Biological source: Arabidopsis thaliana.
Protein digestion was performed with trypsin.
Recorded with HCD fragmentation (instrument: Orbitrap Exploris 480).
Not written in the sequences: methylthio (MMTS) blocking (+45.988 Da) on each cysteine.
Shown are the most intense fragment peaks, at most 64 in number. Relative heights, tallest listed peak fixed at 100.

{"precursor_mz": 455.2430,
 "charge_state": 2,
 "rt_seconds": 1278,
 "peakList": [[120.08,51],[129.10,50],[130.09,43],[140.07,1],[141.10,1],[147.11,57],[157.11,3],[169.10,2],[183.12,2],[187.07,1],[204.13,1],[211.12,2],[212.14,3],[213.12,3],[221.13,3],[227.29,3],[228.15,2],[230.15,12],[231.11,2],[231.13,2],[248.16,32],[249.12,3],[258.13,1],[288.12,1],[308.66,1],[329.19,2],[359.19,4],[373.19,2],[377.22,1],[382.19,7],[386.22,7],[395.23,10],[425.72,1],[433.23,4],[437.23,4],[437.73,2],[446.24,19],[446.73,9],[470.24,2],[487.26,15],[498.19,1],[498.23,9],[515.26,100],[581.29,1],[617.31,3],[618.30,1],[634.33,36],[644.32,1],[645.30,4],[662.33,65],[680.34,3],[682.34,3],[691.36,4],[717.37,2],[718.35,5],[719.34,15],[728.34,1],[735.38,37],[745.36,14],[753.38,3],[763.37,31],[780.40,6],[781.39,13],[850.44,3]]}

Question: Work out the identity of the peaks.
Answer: y_1 = 147.11, y_2 = 248.16, y_3 = 395.23, y_5 = 581.29, y_6 = 682.34, y_7 = 753.38, b_2 = 228.15, b_3 = 329.19, b_4 = 386.22, b_5 = 515.26, b_5 2+ = 258.13, b_6 = 662.33, b_7 = 763.37, b_7 2+ = 382.19, y_1-H2O = 129.10, y_1-NH3 = 130.09, y_2-H2O = 230.15, y_2-NH3 = 231.13, y_3-H2O = 377.22, b_2-NH3 = 211.12, b_5-NH3 = 498.23, b_5-H2O 2+ = 249.12, b_6-H2O = 644.32, b_6-NH3 = 645.30, b_7-H2O = 745.36, b_7-H2O 2+ = 373.19, a_5 = 487.26, a_6 = 634.33, a_7 = 735.38, prec-H2O 2+ = 446.24, prec-NH3 2+ = 446.73, internal GE = 187.07, internal TGE = 288.12, Imm-F = 120.08

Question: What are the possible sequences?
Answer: RATGEFTK
Estimated confidence: 0.99